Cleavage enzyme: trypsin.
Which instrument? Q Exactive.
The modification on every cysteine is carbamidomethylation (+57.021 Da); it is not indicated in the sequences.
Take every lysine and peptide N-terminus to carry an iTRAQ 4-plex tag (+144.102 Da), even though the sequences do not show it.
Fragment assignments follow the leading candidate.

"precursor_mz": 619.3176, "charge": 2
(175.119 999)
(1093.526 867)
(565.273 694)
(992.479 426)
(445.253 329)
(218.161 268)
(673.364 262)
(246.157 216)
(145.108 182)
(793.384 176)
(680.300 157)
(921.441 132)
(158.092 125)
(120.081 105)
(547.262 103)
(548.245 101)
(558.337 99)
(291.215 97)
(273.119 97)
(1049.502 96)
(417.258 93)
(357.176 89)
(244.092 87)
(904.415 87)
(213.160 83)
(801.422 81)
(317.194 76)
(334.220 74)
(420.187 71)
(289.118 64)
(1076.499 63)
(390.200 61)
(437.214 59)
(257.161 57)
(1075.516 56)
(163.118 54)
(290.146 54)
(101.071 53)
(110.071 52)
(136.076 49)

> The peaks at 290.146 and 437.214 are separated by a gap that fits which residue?
Difference 147.068, in line with phenylalanine (F) (residue mass 147.068).

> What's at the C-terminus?
Arginine, written R.

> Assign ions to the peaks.
101.071 → imm Q
120.081 → imm F
145.108 → cleaved tag
158.092 → y1-NH3+
175.119 → y1+
218.161 → a1+
244.092 → internal DQ
246.157 → b1+
273.119 → y2-NH3+
290.146 → y2+
317.194 → b2+
357.176 → internal QLD
417.258 → a3+
420.187 → y3-NH3+
437.214 → y3+
445.253 → b3+
547.262 → y4-H2O+
548.245 → y4-NH3+
558.337 → b4+
565.273 → y4+
673.364 → b5+
680.300 → y5+
793.384 → y6+
801.422 → b6+
904.415 → y7-NH3+
921.441 → y7+
992.479 → y8+

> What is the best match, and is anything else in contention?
{"TAQLDQFDR": "99%"}

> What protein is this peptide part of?
cAMP-dependent protein kinase catalytic subunit alpha (Prkaca, P05132), residues 38 to 46.

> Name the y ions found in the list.
y1, y2, y3, y4, y5, y6, y7 and y8.

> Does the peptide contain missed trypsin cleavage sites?
Zero missed sites.

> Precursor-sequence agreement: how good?
The m/z calculates to 619.3183, so the error is -1.1 ppm.